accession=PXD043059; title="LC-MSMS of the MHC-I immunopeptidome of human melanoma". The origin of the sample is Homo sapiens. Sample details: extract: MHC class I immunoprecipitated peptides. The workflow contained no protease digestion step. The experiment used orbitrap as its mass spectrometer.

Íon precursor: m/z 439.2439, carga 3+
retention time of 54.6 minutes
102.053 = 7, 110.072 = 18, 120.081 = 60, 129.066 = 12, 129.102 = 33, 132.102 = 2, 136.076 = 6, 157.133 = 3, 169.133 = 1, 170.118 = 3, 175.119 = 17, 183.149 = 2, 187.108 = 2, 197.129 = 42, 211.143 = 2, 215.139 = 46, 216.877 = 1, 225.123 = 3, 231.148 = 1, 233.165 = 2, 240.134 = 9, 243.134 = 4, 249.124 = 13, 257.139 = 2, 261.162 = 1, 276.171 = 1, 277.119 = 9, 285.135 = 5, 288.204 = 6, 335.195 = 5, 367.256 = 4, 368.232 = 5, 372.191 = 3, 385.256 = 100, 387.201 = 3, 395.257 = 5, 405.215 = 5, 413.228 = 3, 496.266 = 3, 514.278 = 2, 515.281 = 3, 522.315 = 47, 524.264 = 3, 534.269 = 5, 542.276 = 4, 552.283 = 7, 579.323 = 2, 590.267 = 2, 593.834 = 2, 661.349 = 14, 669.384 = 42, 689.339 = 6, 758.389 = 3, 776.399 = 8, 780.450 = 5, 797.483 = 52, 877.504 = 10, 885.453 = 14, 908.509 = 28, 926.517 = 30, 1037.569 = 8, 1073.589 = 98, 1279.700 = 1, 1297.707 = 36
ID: EIFEKFHPIR (99%)
PTMs: none
Elemental formula: C63H94N16O15
Calculated monoisotopic mass: 1314.7085 Da
Share of listed intensity explained: 72%
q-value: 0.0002
Protein's organism: Homo sapiens
Precursor neutral mass: 1314.710 Da
Stretches of unproven order: E1-I2
Peak labels: imm(H) at 110.072, imm(F) at 120.081, y1 at 175.119, int. PI-CO at 183.149, int. PI at 211.143, a2 at 215.139, b2-H2O at 225.123, int. IF-CO at 233.165, b2 at 243.134, int. FE-CO at 249.124, int. FH-CO at 257.139, int. IF at 261.162, int. KF at 276.171, int. FE at 277.119, int. FH at 285.135, y2 at 288.204, y5++ at 335.195, y3-NH3 at 368.232, b3-H2O at 372.191, y3 at 385.256, int. FEK-H2O at 387.201, int. FEK at 405.215, int. KFH at 413.228, y4 at 522.315, int. EKFH at 542.276, int. FEKF at 552.283, y5 at 669.384, b6-H2O at 776.399, y6-NH3 at 780.450, y6 at 797.483, y7-H2O at 908.509, y7 at 926.517, y8 at 1073.589